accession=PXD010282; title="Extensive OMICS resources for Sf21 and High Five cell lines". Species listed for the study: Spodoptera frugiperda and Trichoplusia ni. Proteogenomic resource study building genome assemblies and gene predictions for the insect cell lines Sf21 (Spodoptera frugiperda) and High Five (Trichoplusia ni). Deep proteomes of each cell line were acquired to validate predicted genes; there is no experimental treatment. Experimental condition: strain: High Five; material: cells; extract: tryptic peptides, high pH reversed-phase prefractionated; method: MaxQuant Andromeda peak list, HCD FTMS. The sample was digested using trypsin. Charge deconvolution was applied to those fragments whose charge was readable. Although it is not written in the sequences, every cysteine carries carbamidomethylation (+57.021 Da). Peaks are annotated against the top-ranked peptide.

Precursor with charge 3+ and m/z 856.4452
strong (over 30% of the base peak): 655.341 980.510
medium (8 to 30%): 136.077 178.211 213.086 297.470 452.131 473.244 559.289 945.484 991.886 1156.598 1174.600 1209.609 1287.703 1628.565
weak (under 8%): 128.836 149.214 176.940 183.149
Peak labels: 655.34 [y(7)+], 980.51 [y(10)+], 1209.61 [y(13)+], 945.48 [b(12)+], 473.24 [b(12)++], 559.29 [b(14)++], 1174.60 [b(15)+], 1287.70 [b(16)+], 1156.60 [b(15)-H2O+], 213.09 [internal PD]
Possible sequences:
1. AAGAHGPGAALAATGIAGTAPDLPPAGEGK (prob. 0.60)
2. another sequence or form (prob. 0.40)
Precursor neutral mass: 2566.314 Da